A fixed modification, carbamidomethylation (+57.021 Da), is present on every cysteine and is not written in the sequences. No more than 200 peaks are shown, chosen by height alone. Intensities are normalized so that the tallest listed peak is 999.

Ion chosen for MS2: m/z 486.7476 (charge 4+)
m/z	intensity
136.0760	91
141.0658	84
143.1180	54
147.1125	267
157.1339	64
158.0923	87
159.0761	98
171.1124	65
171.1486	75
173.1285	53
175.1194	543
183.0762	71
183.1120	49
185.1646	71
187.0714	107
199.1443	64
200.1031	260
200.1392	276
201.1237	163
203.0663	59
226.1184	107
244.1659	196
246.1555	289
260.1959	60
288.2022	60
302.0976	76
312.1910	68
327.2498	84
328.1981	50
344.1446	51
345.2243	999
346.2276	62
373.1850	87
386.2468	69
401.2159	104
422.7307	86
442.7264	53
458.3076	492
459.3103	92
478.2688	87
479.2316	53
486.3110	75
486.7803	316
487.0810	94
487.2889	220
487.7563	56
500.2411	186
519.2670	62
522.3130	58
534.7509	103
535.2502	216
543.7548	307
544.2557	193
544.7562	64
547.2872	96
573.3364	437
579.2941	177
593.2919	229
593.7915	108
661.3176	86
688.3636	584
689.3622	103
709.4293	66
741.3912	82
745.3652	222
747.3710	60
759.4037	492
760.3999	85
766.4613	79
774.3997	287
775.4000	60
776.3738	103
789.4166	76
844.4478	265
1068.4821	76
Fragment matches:
175.1194 y1+
246.1555 y2+
345.2243 y3+
458.3076 y4+
573.3364 y5+
688.3636 y6+
759.4037 y7+
386.2468 b3+
442.7264 b8++
500.2411 b9++
543.7548 b10++
593.2919 b11++
158.0923 y1-NH3+
328.1981 y3-NH3+
741.3912 y7-H2O+
1068.4821 b10-H2O+
534.7509 b10-H2O++
535.2502 b10-NH3++
141.0658 int(GT-H2O)
143.1180 int(VA-CO)
159.0761 int(GT)
171.1124 int(VA)
187.0714 int(AD)
203.0663 int(DS)
226.1184 int(PQ)
302.0976 int(ADD)
344.1446 int(DDI)
346.2276 y3+ M+1
459.3103 y4+ M+1
544.2557 b10++ M+1
544.7562 b10++ M+2
593.7915 b11++ M+1
689.3622 y6+ M+1
Match: KKEPQGTDDSVADDIVAR (prob. 0.99)
Molecular formula: C80H134N24O32 | Bond coverage: 11 of 17 | Organism: Caenorhabditis elegans | Precursor neutral mass: 1942.961 Da

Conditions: The analysed material came from Caenorhabditis elegans. Conditions of this sample: material: whole animals, neuronal proteins labelled by TurboID; genotype: pkc-1(nj3) loss of function; pan-neuronal TurboID; time: young adult; extract: streptavidin-enriched proteins, total peptides. Proteins were subjected to digestion with trypsin. Mass spectrometer Q Exactive HF, fragmentation HCD.